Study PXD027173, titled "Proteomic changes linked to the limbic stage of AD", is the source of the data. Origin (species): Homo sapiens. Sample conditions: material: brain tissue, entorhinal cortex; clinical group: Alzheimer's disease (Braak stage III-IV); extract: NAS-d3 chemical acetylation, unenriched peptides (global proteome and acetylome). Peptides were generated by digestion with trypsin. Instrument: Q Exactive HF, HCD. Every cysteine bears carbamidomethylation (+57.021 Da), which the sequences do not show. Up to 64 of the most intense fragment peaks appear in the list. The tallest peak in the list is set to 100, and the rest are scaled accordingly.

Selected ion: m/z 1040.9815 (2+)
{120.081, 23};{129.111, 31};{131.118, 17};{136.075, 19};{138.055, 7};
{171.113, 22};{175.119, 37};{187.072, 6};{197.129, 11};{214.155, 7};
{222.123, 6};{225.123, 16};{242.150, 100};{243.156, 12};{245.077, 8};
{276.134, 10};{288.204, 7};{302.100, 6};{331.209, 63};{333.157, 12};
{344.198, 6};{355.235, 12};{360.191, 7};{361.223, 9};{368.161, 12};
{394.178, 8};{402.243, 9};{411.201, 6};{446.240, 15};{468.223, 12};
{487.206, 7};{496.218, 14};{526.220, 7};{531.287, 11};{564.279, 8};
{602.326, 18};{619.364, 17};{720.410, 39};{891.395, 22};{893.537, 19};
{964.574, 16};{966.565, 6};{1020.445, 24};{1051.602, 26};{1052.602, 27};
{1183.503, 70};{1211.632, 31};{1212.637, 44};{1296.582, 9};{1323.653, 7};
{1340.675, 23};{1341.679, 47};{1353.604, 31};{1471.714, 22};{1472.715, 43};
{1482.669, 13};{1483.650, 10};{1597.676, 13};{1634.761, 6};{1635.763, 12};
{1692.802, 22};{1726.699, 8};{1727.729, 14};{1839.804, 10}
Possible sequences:
1) IQLEDEGIYECEAENIR	99%
Modified residues: only the fixed ones
Elemental formula: C87H137N23O34S
Theoretical neutral mass: 2079.9419 Da
Protein: Contactin-1 (CNTN1, Q12860)
Precursor neutral mass: 2079.948 Da
Cleavage: one end was not made by the enzyme
What each peak is:
{120.081, 23} = ?;{129.111, 31} = ?;{131.118, 17} = ?;{136.075, 19} = immonium Y;{138.055, 7} = ?;
{171.113, 22} = ?;{175.119, 37} = y1;{187.072, 6} = ?;{197.129, 11} = ?;{214.155, 7} = a2;
{222.123, 6} = ?;{225.123, 16} = b2-NH3;{242.150, 100} = b2;{243.156, 12} = ?;{245.077, 8} = ?;
{276.134, 10} = ?;{288.204, 7} = y2;{302.100, 6} = int DEG;{331.209, 63} = ?;{333.157, 12} = ?;
{344.198, 6} = ?;{355.235, 12} = b3;{360.191, 7} = ?;{361.223, 9} = ?;{368.161, 12} = ?;
{394.178, 8} = ?;{402.243, 9} = y3;{411.201, 6} = ?;{446.240, 15} = ?;{468.223, 12} = ?;
{487.206, 7} = int LEDE;{496.218, 14} = ?;{526.220, 7} = ?;{531.287, 11} = y4;{564.279, 8} = ?;
{602.326, 18} = y5;{619.364, 17} = ?;{720.410, 39} = ?;{891.395, 22} = y7;{893.537, 19} = ?;
{964.574, 16} = ?;{966.565, 6} = ?;{1020.445, 24} = y8;{1051.602, 26} = ?;{1052.602, 27} = ?;
{1183.503, 70} = y9;{1211.632, 31} = ?;{1212.637, 44} = ?;{1296.582, 9} = y10;{1323.653, 7} = ?;
{1340.675, 23} = ?;{1341.679, 47} = ?;{1353.604, 31} = y11;{1471.714, 22} = ?;{1472.715, 43} = ?;
{1482.669, 13} = y12;{1483.650, 10} = ?;{1597.676, 13} = y13;{1634.761, 6} = ?;{1635.763, 12} = ?;
{1692.802, 22} = ?;{1726.699, 8} = y14;{1727.729, 14} = ?;{1839.804, 10} = y15